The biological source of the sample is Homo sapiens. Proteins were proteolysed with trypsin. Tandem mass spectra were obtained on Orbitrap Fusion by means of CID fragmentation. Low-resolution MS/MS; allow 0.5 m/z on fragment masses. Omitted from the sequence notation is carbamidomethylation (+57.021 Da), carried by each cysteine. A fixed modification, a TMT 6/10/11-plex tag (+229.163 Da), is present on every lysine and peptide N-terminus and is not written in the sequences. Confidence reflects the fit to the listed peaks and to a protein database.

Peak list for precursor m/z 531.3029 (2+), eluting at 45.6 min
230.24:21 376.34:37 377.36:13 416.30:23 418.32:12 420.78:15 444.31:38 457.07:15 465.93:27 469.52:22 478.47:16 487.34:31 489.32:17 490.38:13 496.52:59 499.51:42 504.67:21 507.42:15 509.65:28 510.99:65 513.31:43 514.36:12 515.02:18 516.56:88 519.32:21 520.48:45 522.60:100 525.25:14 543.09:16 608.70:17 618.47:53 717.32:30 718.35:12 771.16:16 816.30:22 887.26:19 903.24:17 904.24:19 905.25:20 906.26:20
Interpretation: VDCLVAR
Assignment confidence: 0.70
Precursor neutral mass: 1060.591 Da
Annotation: 416.30 (a2), 444.31 (b2), 522.60 (precursor-H2O++), 618.47 (y5), 717.32 (b4), 718.35 (b4 13C), 816.30 (b5), 887.26 (b6)